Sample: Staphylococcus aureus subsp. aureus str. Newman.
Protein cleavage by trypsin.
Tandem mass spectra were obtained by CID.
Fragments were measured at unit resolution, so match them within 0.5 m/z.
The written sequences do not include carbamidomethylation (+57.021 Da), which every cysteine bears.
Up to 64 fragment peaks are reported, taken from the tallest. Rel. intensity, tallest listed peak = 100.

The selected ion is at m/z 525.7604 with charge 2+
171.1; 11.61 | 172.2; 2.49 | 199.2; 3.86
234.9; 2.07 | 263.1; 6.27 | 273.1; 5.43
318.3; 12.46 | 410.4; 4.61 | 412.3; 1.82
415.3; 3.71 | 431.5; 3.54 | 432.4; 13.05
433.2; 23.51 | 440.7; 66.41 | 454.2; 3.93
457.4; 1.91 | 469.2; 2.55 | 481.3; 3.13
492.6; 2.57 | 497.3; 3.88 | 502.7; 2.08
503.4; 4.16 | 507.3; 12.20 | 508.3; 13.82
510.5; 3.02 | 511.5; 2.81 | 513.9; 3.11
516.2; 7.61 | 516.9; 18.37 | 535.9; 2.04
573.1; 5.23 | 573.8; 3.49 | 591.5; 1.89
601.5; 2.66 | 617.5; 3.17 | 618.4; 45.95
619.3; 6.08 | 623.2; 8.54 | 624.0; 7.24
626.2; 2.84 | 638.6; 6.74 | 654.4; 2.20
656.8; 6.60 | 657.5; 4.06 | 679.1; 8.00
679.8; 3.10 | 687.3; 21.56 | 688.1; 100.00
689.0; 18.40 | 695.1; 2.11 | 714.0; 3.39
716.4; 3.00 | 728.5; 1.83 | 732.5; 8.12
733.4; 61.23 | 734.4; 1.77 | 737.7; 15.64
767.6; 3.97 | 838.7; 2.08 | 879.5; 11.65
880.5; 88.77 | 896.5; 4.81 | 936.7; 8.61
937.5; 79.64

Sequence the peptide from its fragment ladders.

Precursor at m/z 525.7604 and 2+, hence neutral mass 1049.506 Da.

y ions, from the C-terminus, starting at water plus a proton (19.018):
y? 432.4: +413.4 = residues not identified by this step
y? 618.4: +186.0 = W
y? 733.4: +115.0 = D
y? 880.5: +147.1 = F
y? 937.5: +57.0 = G
Last y ion to MH+: 113.0 = L/I

b ions: N-terminus first, starting mass one proton (1.007):
b2 171.1: +170.1 = a mass that would fit A + V, or G + L/I
b4 433.2: +262.1 = a mass that would fit D + F, or D + M(+15.99), or M + M, or V + Y
b? 896.5: +463.3 = residues not identified by this step
Last b ion to MH+ minus water: 136.0 = residues not identified by this step

Given the precursor mass, the b ion at 896.5 and the y ion at 432.4 break bonds that are 277.4 apart: a mass that would fit N + Y

Together the steps give LGFDW[277.4 Da][136.0 Da], with each open stretch written as its mass. Mass does not tell L from I, so L stands for either.

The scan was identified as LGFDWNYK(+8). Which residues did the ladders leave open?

- NY: calculated 277.106, observed 277.4
- K(+8): calculated 136.109, observed 136.0
Calculated mass 1049.506 Da; observed 1049.506 Da.

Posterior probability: 0.99
Ions assigned:
* 171.1 = b2
* 318.3 = y2 or b3
* 432.4 = y3
* 433.2 = b4
* 440.7 = y6^2
* 469.2 = y7^2
* 516.9 = precursor-H2O^2
* 618.4 = y4
* 733.4 = y5
* 734.4 = y5 M+1
* 879.5 = b7-NH3
* 880.5 = y6
* 896.5 = b7
* 937.5 = y7